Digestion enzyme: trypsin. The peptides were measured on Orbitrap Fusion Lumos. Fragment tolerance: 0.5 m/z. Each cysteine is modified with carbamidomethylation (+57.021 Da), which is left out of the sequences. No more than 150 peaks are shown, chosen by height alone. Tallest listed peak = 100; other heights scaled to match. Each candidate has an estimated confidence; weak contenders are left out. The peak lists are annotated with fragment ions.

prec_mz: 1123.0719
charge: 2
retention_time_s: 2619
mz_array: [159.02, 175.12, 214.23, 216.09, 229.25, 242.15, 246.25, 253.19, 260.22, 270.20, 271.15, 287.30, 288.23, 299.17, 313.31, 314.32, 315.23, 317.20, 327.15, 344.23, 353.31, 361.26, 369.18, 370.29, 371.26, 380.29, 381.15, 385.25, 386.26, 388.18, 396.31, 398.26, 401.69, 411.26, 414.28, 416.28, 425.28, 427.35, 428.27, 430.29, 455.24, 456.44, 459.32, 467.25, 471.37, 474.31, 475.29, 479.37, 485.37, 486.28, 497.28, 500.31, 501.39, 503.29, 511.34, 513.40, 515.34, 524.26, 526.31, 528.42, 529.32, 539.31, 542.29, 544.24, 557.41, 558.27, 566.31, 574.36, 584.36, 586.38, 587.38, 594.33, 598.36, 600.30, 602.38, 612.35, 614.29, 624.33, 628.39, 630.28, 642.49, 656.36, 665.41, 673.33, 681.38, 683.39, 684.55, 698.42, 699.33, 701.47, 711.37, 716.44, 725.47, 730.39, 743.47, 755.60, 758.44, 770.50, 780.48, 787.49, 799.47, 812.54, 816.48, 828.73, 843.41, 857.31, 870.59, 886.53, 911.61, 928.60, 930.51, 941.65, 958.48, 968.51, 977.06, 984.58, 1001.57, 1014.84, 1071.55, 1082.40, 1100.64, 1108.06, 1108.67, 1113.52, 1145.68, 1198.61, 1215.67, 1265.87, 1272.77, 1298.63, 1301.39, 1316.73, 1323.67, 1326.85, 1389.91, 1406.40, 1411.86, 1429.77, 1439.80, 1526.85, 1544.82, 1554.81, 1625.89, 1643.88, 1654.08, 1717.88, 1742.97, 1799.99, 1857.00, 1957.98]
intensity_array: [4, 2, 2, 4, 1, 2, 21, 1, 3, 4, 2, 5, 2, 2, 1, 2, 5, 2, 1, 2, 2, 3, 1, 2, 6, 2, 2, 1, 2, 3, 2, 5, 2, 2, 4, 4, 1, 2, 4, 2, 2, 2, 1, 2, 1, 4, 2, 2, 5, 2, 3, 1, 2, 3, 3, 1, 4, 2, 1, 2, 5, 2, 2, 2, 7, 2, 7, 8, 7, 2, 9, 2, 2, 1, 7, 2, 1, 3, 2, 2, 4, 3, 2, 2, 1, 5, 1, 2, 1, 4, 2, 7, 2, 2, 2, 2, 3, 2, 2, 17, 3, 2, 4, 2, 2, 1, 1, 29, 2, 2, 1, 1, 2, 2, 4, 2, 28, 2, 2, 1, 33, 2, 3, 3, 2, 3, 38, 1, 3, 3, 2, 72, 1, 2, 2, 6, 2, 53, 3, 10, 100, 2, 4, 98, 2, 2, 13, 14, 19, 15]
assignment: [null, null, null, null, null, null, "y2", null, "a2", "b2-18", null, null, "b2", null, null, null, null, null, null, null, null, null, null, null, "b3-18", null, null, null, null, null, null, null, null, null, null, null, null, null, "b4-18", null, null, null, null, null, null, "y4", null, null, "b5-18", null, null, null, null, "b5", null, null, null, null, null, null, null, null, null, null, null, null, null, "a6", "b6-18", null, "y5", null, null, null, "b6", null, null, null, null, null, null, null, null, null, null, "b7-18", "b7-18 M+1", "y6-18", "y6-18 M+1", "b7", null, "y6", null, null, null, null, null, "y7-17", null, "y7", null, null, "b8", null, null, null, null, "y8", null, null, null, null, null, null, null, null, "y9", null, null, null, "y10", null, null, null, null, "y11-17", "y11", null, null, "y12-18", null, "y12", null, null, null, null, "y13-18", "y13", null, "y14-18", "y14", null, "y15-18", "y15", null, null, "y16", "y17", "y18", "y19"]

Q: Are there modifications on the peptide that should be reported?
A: None to report.

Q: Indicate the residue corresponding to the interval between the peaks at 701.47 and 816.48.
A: Observed 115.01, residue mass 115.03, matched to aspartate (D).

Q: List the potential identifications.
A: WTTGGVVDLTDVDVAELLDAR, probability 0.99

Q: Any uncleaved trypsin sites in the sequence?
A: No site was missed.

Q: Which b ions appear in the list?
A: b2, b5, b6, b7 and b8.